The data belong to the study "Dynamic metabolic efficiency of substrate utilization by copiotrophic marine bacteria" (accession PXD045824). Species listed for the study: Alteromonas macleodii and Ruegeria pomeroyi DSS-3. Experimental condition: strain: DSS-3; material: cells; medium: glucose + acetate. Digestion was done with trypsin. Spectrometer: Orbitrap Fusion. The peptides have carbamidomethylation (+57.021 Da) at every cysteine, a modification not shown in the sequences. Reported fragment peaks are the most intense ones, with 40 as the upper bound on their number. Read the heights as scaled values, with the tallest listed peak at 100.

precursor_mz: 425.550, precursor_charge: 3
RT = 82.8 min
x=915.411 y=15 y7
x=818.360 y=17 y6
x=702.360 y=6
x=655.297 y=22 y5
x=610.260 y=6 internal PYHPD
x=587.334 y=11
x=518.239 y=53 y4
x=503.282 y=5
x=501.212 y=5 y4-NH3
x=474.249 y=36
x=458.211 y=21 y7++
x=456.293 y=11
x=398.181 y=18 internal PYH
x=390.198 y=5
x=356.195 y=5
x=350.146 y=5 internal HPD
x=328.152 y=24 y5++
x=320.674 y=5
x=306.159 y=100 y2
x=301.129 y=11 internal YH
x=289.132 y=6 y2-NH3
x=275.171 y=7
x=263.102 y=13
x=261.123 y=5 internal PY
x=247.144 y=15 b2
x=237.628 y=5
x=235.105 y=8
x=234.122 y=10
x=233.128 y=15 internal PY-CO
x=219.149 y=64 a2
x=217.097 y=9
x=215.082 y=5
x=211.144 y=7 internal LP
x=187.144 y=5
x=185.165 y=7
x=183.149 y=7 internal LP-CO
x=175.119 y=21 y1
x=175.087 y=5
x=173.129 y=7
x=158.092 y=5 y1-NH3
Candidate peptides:
1. FVLPYHPDMR (confidence 99%)
Mods: none
Share of listed intensity explained: 73%
Backbone bonds with an ion: 7 of 9
Source protein: Glycerol-3-phosphate dehydrogenase (glpD, Q5LVH0)
Residues: 92-101
Organism: Ruegeria pomeroyi
Measured neutral mass: 1273.628 Da